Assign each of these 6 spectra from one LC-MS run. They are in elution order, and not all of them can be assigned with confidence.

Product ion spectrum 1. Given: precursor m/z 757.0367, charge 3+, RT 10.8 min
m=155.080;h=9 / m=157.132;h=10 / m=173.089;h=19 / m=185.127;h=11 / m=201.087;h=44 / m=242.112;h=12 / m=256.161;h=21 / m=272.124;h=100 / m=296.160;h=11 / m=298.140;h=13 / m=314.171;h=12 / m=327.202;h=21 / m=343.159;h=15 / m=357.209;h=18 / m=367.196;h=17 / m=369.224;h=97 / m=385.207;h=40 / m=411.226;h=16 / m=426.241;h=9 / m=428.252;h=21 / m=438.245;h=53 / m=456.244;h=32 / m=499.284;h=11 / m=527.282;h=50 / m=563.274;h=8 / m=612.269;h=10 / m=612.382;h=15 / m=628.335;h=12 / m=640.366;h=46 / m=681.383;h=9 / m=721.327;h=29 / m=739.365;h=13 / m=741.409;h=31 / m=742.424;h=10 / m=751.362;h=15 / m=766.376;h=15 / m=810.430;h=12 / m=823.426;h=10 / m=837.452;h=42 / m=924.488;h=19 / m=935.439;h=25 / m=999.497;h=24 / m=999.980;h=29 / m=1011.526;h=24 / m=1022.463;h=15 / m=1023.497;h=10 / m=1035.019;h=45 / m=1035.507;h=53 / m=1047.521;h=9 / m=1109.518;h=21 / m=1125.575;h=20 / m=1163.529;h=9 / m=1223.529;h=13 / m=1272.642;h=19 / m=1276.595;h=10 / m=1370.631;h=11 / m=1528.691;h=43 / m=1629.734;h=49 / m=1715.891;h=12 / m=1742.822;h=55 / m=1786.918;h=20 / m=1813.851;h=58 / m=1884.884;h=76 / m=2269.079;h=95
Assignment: AEALAALTSAFNSSPSSKS[Phospho]PPR
Posterior probability: 0.98
Monoisotopic mass: 2268.0787 Da
Observed mass: 2268.088 Da
Peak labels:
m=155.080;h=9 = ? / m=157.132;h=10 = internal-AL-CO / m=173.089;h=19 = ? / m=185.127;h=11 = internal-AL / m=201.087;h=44 = b2 / m=242.112;h=12 = ? / m=256.161;h=21 = ? / m=272.124;h=100 = b3 / m=296.160;h=11 = internal-EAL-H2O / m=298.140;h=13 = ? / m=314.171;h=12 = internal-EAL / m=327.202;h=21 = internal-ALAA / m=343.159;h=15 = ? / m=357.209;h=18 = ? / m=367.196;h=17 = b4-H2O / m=369.224;h=97 = y3 / m=385.207;h=40 = b4 / m=411.226;h=16 = ? / m=426.241;h=9 = ? / m=428.252;h=21 = a5 / m=438.245;h=53 = y4-H3PO4 / m=456.244;h=32 = b5 / m=499.284;h=11 = a6 / m=527.282;h=50 = b6 / m=563.274;h=8 = ? / m=612.269;h=10 = y11^2 / m=612.382;h=15 = ? / m=628.335;h=12 = ? / m=640.366;h=46 = b7 / m=681.383;h=9 = ? / m=721.327;h=29 = y13^2 / m=739.365;h=13 = ? / m=741.409;h=31 = b8 / m=742.424;h=10 = ? / m=751.362;h=15 = y6 / m=766.376;h=15 = y15-H3PO4^2 / m=810.430;h=12 = b9-H2O / m=823.426;h=10 = ? / m=837.452;h=42 = y8-H3PO4 / m=924.488;h=19 = y9-H3PO4 / m=935.439;h=25 = y8 / m=999.497;h=24 = y19^2 / m=999.980;h=29 = ? / m=1011.526;h=24 = y10-H3PO4 / m=1022.463;h=15 = y9 / m=1023.497;h=10 = ? / m=1035.019;h=45 = y20^2 / m=1035.507;h=53 = ? / m=1047.521;h=9 = ? / m=1109.518;h=21 = y10 / m=1125.575;h=20 = y11-H3PO4 / m=1163.529;h=9 = ? / m=1223.529;h=13 = y11 / m=1272.642;h=19 = y12-H3PO4 / m=1276.595;h=10 = ? / m=1370.631;h=11 = y12 / m=1528.691;h=43 = y14 / m=1629.734;h=49 = y15 / m=1715.891;h=12 = b18-H2O / m=1742.822;h=55 = y16 / m=1786.918;h=20 = y18-H3PO4 / m=1813.851;h=58 = y17 / m=1884.884;h=76 = y18 / m=2269.079;h=95 = prec

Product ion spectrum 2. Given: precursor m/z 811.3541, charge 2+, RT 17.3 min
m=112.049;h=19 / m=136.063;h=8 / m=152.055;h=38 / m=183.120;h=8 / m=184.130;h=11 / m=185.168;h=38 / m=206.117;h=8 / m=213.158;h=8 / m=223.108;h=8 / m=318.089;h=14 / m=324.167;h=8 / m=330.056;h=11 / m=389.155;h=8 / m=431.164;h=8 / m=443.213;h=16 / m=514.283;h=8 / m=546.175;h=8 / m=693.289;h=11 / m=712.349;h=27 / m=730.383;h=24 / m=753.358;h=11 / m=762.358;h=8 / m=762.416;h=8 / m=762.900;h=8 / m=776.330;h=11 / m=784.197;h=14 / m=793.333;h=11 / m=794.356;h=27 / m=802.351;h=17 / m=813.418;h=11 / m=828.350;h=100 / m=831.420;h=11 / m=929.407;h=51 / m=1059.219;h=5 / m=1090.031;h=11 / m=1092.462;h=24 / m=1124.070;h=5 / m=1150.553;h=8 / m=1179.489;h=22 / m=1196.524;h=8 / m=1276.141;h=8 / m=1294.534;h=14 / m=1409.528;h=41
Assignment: LVDDSYTPTASSS[Phospho]AK
Posterior probability: 0.30
Not ruled out: LVDDSYTPTASS[Phospho]SAK (prob. 0.30); LVDDSYTPTAS[Phospho]SSAK (prob. 0.20); LVDDSYTPT[Phospho]ASSSAK (prob. 0.05)
The site of the modification is ambiguous.
Observed mass: 1620.694 Da
Peak labels, assuming the first:
m=112.049;h=19 = ? / m=136.063;h=8 = ? / m=152.055;h=38 = ? / m=183.120;h=8 = ? / m=184.130;h=11 = ? / m=185.168;h=38 = a2 / m=206.117;h=8 = ? / m=213.158;h=8 = b2 / m=223.108;h=8 = ? / m=318.089;h=14 = ? / m=324.167;h=8 = ? / m=330.056;h=11 = ? / m=389.155;h=8 = ? / m=431.164;h=8 = ? / m=443.213;h=16 = b4 / m=514.283;h=8 = ? / m=546.175;h=8 = ? / m=693.289;h=11 = ? / m=712.349;h=27 = ? / m=730.383;h=24 = y8-H3PO4 / m=753.358;h=11 = ? / m=762.358;h=8 = prec-H3PO4^2 / m=762.416;h=8 = ? / m=762.900;h=8 = ? / m=776.330;h=11 = ? / m=784.197;h=14 = ? / m=793.333;h=11 = ? / m=794.356;h=27 = b7 / m=802.351;h=17 = prec-H2O^2 / m=813.418;h=11 = ? / m=828.350;h=100 = y8 / m=831.420;h=11 = y9-H3PO4 / m=929.407;h=51 = y9 / m=1059.219;h=5 = ? / m=1090.031;h=11 = ? / m=1092.462;h=24 = y10 / m=1124.070;h=5 = ? / m=1150.553;h=8 = ? / m=1179.489;h=22 = y11 / m=1196.524;h=8 = y12-H3PO4 / m=1276.141;h=8 = ? / m=1294.534;h=14 = y12 / m=1409.528;h=41 = y13

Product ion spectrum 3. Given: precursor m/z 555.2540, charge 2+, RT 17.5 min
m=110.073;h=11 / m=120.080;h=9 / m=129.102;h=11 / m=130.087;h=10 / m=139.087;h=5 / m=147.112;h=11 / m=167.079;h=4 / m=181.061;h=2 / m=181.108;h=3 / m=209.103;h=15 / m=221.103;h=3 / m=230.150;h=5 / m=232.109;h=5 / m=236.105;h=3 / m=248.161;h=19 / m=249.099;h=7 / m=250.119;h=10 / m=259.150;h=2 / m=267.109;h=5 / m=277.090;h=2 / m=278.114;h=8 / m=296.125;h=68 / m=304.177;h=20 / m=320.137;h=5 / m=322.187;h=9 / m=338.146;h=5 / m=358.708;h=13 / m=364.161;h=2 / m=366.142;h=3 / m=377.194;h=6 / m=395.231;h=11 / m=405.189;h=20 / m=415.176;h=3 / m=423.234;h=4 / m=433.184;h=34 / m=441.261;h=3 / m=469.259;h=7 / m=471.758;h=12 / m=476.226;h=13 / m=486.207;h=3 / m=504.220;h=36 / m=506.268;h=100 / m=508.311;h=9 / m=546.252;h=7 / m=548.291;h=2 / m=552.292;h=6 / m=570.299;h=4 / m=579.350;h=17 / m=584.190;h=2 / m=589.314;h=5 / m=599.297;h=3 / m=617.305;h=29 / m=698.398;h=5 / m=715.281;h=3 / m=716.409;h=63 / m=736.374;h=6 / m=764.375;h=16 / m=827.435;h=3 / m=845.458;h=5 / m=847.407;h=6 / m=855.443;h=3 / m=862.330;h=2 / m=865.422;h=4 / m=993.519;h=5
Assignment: S[Phospho]PEHALFTK
Posterior probability: 0.90
Monoisotopic mass: 1108.4954 Da
Observed mass: 1108.493 Da
Peak labels:
m=110.073;h=11 = imm. H / m=120.080;h=9 = imm. F / m=129.102;h=11 = y1-H2O / m=130.087;h=10 = y1-NH3 / m=139.087;h=5 = ? / m=147.112;h=11 = y1 / m=167.079;h=4 = b2-H3PO4 / m=181.061;h=2 = ? / m=181.108;h=3 = internal-HA-CO / m=209.103;h=15 = internal-HA / m=221.103;h=3 = ? / m=230.150;h=5 = y2-H2O / m=232.109;h=5 = ? / m=236.105;h=3 = ? / m=248.161;h=19 = y2 / m=249.099;h=7 = internal-EH-H2O / m=250.119;h=10 = ? / m=259.150;h=2 = ? / m=267.109;h=5 = internal-EH / m=277.090;h=2 = ? / m=278.114;h=8 = ? / m=296.125;h=68 = b3-H3PO4 / m=304.177;h=20 = ? / m=320.137;h=5 = internal-EHA-H2O / m=322.187;h=9 = internal-HAL / m=338.146;h=5 = internal-EHA / m=358.708;h=13 = y6^2 / m=364.161;h=2 = internal-PEH / m=366.142;h=3 = ? / m=377.194;h=6 = ? / m=395.231;h=11 = y3 / m=405.189;h=20 = ? / m=415.176;h=3 = ? / m=423.234;h=4 = y7^2 / m=433.184;h=34 = b4-H3PO4 / m=441.261;h=3 = ? / m=469.259;h=7 = internal-HALF / m=471.758;h=12 = y8^2 / m=476.226;h=13 = ? / m=486.207;h=3 = ? / m=504.220;h=36 = b5-H3PO4 / m=506.268;h=100 = prec-H3PO4^2 / m=508.311;h=9 = y4 / m=546.252;h=7 = prec-H2O^2 / m=548.291;h=2 = ? / m=552.292;h=6 = ? / m=570.299;h=4 = ? / m=579.350;h=17 = y5 / m=584.190;h=2 = b5-H2O / m=589.314;h=5 = ? / m=599.297;h=3 = ? / m=617.305;h=29 = b6-H3PO4 / m=698.398;h=5 = y6-H2O / m=715.281;h=3 = b6 / m=716.409;h=63 = y6 / m=736.374;h=6 = ? / m=764.375;h=16 = b7-H3PO4 / m=827.435;h=3 = y7-H2O / m=845.458;h=5 = y7 / m=847.407;h=6 = ? / m=855.443;h=3 = ? / m=862.330;h=2 = ? / m=865.422;h=4 = b8-H3PO4 / m=993.519;h=5 = ?

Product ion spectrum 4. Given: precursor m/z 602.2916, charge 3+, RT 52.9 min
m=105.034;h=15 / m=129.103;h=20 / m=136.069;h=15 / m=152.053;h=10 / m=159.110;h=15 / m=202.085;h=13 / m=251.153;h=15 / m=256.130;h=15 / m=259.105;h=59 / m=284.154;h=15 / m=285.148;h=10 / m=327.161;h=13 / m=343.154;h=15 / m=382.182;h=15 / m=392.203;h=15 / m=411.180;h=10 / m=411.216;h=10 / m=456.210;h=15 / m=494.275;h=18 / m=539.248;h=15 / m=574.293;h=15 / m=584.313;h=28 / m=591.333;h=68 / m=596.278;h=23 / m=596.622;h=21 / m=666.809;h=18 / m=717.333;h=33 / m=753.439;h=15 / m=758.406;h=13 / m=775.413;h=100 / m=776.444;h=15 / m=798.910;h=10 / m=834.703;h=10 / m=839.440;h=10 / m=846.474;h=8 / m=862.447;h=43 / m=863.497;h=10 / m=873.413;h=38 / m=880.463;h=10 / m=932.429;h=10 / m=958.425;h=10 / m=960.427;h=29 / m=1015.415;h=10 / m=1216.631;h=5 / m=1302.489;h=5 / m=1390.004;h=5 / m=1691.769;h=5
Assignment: SNGLTTASLSPSPS[Phospho]LHR
Posterior probability: 0.95
Not ruled out: SNGLTTASLSPS[Phospho]PSLHR (prob. 0.05)
The site of the modification is ambiguous.
Monoisotopic mass: 1803.8516 Da
Observed mass: 1803.853 Da
Peak labels, assuming the first:
m=105.034;h=15 = ? / m=129.103;h=20 = ? / m=136.069;h=15 = ? / m=152.053;h=10 = ? / m=159.110;h=15 = ? / m=202.085;h=13 = b2 / m=251.153;h=15 = internal-LH / m=256.130;h=15 = ? / m=259.105;h=59 = b3 / m=284.154;h=15 = ? / m=285.148;h=10 = ? / m=327.161;h=13 = ? / m=343.154;h=15 = ? / m=382.182;h=15 = ? / m=392.203;h=15 = ? / m=411.180;h=10 = ? / m=411.216;h=10 = ? / m=456.210;h=15 = b5-NH3 / m=494.275;h=18 = y4-H3PO4 / m=539.248;h=15 = ? / m=574.293;h=15 = b6 / m=584.313;h=28 = ? / m=591.333;h=68 = y5-H3PO4 / m=596.278;h=23 = prec-H2O^3 / m=596.622;h=21 = prec-NH3^3 / m=666.809;h=18 = y12^2 / m=717.333;h=33 = y13^2 / m=753.439;h=15 = ? / m=758.406;h=13 = ? / m=775.413;h=100 = y7-H3PO4 / m=776.444;h=15 = ? / m=798.910;h=10 = ? / m=834.703;h=10 = ? / m=839.440;h=10 = ? / m=846.474;h=8 = ? / m=862.447;h=43 = y8-H3PO4 / m=863.497;h=10 = ? / m=873.413;h=38 = y7 / m=880.463;h=10 = ? / m=932.429;h=10 = ? / m=958.425;h=10 = ? / m=960.427;h=29 = y8 / m=1015.415;h=10 = ? / m=1216.631;h=5 = ? / m=1302.489;h=5 = ? / m=1390.004;h=5 = ? / m=1691.769;h=5 = ?

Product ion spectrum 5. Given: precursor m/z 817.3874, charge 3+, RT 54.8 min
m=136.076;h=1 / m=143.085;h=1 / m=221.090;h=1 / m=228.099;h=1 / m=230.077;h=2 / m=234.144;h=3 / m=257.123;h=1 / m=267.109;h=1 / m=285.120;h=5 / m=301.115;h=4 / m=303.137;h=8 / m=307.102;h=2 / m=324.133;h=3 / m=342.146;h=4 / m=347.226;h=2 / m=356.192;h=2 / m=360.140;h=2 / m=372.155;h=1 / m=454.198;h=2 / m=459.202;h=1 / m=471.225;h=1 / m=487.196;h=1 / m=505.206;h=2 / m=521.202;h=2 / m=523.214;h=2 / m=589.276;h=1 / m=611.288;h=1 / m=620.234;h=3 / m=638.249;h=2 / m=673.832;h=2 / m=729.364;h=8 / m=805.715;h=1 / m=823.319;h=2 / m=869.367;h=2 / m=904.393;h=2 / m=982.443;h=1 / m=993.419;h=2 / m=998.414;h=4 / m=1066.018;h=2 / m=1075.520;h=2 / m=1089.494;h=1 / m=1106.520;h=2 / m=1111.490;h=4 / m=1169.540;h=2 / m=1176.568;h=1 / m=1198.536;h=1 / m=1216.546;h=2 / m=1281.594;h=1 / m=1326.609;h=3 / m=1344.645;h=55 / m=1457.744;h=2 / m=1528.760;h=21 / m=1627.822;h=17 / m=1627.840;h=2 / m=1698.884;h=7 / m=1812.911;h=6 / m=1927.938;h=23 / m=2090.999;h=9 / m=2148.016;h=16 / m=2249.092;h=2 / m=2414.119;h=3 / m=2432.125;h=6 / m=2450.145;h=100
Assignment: GGSTGYDNAVALPAGGRGDEEELSK
Posterior probability: 0.99
Monoisotopic mass: 2449.1357 Da
Observed mass: 2449.140 Da
Peak labels:
m=136.076;h=1 = imm. Y / m=143.085;h=1 = ? / m=221.090;h=1 = internal-GY / m=228.099;h=1 = ? / m=230.077;h=2 = internal-DN / m=234.144;h=3 = y2 / m=257.123;h=1 = ? / m=267.109;h=1 = ? / m=285.120;h=5 = b4-H2O / m=301.115;h=4 = internal-DNA / m=303.137;h=8 = ? / m=307.102;h=2 = ? / m=324.133;h=3 = ? / m=342.146;h=4 = b5-H2O / m=347.226;h=2 = y3 / m=356.192;h=2 = internal-NAVA / m=360.140;h=2 = ? / m=372.155;h=1 = ? / m=454.198;h=2 = ? / m=459.202;h=1 = ? / m=471.225;h=1 = ? / m=487.196;h=1 = ? / m=505.206;h=2 = b6-H2O / m=521.202;h=2 = ? / m=523.214;h=2 = b6 / m=589.276;h=1 = ? / m=611.288;h=1 = ? / m=620.234;h=3 = b7-H2O / m=638.249;h=2 = b7 / m=673.832;h=2 = ? / m=729.364;h=8 = y14^2 / m=805.715;h=1 = ? / m=823.319;h=2 = b9 / m=869.367;h=2 = ? / m=904.393;h=2 = b10-H2O / m=982.443;h=1 = ? / m=993.419;h=2 = b11 / m=998.414;h=4 = ? / m=1066.018;h=2 = y21-NH3^2 / m=1075.520;h=2 = ? / m=1089.494;h=1 = b12-NH3 / m=1106.520;h=2 = b12 / m=1111.490;h=4 = ? / m=1169.540;h=2 = ? / m=1176.568;h=1 = y11 / m=1198.536;h=1 = ? / m=1216.546;h=2 = ? / m=1281.594;h=1 = ? / m=1326.609;h=3 = y13-H2O / m=1344.645;h=55 = y13 / m=1457.744;h=2 = y14 / m=1528.760;h=21 = y15 / m=1627.822;h=17 = y16 / m=1627.840;h=2 = ? / m=1698.884;h=7 = y17 / m=1812.911;h=6 = y18 / m=1927.938;h=23 = y19 / m=2090.999;h=9 = y20 / m=2148.016;h=16 = y21 / m=2249.092;h=2 = y22 / m=2414.119;h=3 = ? / m=2432.125;h=6 = ? / m=2450.145;h=100 = prec

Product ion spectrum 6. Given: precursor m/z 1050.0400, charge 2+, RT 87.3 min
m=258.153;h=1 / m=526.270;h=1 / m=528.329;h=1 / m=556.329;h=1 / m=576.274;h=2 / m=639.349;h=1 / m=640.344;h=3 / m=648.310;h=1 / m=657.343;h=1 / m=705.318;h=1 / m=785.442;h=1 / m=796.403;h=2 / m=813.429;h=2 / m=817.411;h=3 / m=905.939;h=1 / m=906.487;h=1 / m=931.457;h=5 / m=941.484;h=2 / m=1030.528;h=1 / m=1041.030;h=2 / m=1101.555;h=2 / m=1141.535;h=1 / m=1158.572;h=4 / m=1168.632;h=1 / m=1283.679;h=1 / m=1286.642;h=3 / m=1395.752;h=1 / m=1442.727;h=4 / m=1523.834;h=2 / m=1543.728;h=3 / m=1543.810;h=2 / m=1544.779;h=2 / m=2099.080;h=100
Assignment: AGISNLTGVQGAVNIQGEDQK
Posterior probability: 0.90
Monoisotopic mass: 2098.0655 Da
Observed mass: 2098.065 Da
Peak labels:
m=258.153;h=1 = ? / m=526.270;h=1 = ? / m=528.329;h=1 = ? / m=556.329;h=1 = ? / m=576.274;h=2 = y5 / m=639.349;h=1 = b7-H2O / m=640.344;h=3 = b7-NH3 / m=648.310;h=1 = ? / m=657.343;h=1 = ? / m=705.318;h=1 = ? / m=785.442;h=1 = ? / m=796.403;h=2 = ? / m=813.429;h=2 = ? / m=817.411;h=3 = y7 / m=905.939;h=1 = ? / m=906.487;h=1 = ? / m=931.457;h=5 = y8 / m=941.484;h=2 = ? / m=1030.528;h=1 = y9 / m=1041.030;h=2 = prec-H2O^2 / m=1101.555;h=2 = y10 / m=1141.535;h=1 = y11-NH3 / m=1158.572;h=4 = y11 / m=1168.632;h=1 = b13 / m=1283.679;h=1 = ? / m=1286.642;h=3 = y12 / m=1395.752;h=1 = b15 / m=1442.727;h=4 = y14 / m=1523.834;h=2 = b16 / m=1543.728;h=3 = ? / m=1543.810;h=2 = y15 / m=1544.779;h=2 = ? / m=2099.080;h=100 = prec

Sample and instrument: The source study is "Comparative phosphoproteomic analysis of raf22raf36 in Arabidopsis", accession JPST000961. Material from Arabidopsis thaliana was analysed. The peptides result from digestion with trypsin. Mass spectrometer used: TripleTOF 5600.